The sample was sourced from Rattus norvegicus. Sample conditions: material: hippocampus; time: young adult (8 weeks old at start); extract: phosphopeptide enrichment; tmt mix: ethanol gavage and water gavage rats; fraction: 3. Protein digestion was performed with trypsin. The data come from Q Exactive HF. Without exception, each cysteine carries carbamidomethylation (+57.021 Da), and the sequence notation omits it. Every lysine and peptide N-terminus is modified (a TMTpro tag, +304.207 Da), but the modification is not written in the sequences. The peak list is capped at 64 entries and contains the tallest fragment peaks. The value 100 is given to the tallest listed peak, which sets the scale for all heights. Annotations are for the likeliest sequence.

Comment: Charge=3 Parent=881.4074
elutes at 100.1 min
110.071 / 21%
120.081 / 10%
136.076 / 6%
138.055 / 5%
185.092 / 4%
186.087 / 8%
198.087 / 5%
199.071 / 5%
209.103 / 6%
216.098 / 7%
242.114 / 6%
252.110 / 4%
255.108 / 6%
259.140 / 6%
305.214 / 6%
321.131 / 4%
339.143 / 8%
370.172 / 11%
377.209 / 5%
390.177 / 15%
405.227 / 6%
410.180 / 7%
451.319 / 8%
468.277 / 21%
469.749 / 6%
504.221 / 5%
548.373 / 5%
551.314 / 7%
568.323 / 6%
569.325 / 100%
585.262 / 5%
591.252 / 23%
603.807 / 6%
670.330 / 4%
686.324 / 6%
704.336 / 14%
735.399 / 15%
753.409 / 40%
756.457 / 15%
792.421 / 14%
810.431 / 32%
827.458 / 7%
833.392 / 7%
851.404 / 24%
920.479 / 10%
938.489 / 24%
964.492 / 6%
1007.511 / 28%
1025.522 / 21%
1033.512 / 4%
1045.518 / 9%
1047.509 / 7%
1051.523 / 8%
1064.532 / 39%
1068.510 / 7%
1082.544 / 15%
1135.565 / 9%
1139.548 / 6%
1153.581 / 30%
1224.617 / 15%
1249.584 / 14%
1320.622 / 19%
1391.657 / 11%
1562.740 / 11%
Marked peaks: 110.07: imm(H); 120.08: imm(F); 136.08: imm(Y); 185.09: int(PS); 186.09: int(GQ); 198.09: int(QS-H2O); 209.10: int(HA); 216.10: int(QS); 242.11: int(PSG); 252.11: int(NH); 305.21: whole tag; 321.13: int(SNH-H2O); 339.14: int(SNH); 370.17: int(PSGQ); 390.18: y3; 410.18: int(SNHA); 468.28: b1; 504.22: y4; 551.31: b2-H2O; 569.33: b2; 591.25: y5; 686.32: y6-H2O; 704.34: y6; 735.40: b4-H2O; 753.41: b4; 792.42: b5-H2O; 810.43: b5; 833.39: y7-H2O; 851.40: y7; 920.48: b6-H2O; 938.49: b6; 964.49: y8; 1007.51: b7-H2O; 1025.52: b7; 1033.51: y9-H2O; 1051.52: y9; 1064.53: b8-H2O; 1082.54: b8; 1135.57: b9-H2O; 1153.58: b9; 1224.62: b10; 1249.58: y11-H3PO4; 1320.62: y12-H3PO4; 1391.66: y13-H3PO4
Sequence: YTPSGQSGAAAS[+79.9663]ESLFISNHAY
Match probability: 60%
Close rivals: YTPSGQSGAAASES[+79.9663]LFISNHAY [40%]
The site of the modification is ambiguous.